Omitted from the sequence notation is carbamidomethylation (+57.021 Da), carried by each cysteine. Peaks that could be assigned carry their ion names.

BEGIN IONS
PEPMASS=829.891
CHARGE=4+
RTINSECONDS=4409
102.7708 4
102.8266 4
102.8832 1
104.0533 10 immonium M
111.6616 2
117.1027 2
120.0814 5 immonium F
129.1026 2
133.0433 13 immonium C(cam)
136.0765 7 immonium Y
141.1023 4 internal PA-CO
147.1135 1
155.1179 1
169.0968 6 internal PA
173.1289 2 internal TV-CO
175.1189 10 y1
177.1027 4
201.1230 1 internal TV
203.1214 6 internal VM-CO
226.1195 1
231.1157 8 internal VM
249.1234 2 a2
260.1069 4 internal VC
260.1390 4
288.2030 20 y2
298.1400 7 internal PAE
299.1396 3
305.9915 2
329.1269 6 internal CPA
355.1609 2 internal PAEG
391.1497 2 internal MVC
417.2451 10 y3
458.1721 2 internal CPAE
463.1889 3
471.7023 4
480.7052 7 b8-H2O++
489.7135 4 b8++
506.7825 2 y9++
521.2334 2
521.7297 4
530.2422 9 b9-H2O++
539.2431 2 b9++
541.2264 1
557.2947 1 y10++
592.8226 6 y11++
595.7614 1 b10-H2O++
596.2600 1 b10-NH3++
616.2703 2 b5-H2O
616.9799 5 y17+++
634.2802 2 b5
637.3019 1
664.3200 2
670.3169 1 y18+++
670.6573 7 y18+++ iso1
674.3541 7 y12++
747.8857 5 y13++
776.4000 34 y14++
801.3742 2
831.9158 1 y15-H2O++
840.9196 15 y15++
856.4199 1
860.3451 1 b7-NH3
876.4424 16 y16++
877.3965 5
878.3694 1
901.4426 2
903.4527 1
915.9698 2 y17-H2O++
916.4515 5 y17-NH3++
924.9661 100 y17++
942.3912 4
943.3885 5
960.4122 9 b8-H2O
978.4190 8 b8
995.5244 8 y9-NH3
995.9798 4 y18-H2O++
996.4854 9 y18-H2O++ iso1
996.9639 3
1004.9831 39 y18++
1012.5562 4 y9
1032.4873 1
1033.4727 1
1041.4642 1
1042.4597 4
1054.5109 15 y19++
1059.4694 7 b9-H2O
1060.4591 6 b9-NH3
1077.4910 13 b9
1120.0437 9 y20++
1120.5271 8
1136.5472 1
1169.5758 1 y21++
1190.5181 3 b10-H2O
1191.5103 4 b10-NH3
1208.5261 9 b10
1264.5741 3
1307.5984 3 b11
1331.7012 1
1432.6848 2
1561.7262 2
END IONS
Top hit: EFNKDNETVMVCPAEGFYATPGLGRDEIR with an M+1 precursor - secure
Modifications: only the fixed ones; Molecular formula: C143H219N39O48S2; Monoisotopic mass: 3314.5336 Da; Share of listed intensity explained: 84%; Backbone bonds with an ion: 17 of 28; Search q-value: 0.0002; Organism: Clostridioides difficile; Order taken from the database: E1-D5, N6-T8, P21-D26

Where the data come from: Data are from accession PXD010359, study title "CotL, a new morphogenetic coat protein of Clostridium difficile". The sample originates from Clostridioides difficile 630. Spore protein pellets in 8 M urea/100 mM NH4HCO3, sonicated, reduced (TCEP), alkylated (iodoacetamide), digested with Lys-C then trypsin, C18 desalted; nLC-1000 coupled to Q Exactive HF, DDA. Sample details: strain: 630; material: spores; extract: total spore proteins, urea 8 M. Digestion enzyme: trypsin. How were the spectra acquired? On Q Exactive HF, using HCD.